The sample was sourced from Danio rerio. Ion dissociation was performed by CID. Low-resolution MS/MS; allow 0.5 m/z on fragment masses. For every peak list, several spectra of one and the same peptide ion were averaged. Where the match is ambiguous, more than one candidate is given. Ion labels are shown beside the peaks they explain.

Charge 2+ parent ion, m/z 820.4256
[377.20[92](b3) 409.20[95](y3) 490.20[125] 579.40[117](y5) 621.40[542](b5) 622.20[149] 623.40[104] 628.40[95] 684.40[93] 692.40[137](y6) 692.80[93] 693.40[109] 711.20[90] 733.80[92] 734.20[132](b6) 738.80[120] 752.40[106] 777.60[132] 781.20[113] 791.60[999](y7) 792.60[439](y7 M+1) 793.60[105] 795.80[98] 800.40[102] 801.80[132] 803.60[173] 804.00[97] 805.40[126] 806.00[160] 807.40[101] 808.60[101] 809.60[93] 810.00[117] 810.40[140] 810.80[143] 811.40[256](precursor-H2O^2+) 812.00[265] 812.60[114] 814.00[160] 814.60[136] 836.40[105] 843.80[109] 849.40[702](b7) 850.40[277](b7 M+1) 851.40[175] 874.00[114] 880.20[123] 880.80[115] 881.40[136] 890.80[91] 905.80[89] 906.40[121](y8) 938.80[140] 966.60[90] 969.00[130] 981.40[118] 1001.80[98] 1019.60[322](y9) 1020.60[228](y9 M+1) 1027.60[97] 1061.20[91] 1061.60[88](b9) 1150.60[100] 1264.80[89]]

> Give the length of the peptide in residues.
Residue count: 14.

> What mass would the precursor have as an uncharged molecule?
1638.837 Da, i.e. (m/z − 1.00728) × 2.

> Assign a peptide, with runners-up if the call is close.
YGREDLDVIGLSFR
Confidence: 99%

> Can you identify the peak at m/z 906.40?
Peak m/z 906.40 -> y8: the last 8 residues (DVIGLSFR), charge 1+.

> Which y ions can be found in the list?
y3, y5, y6, y7, y8 and y9.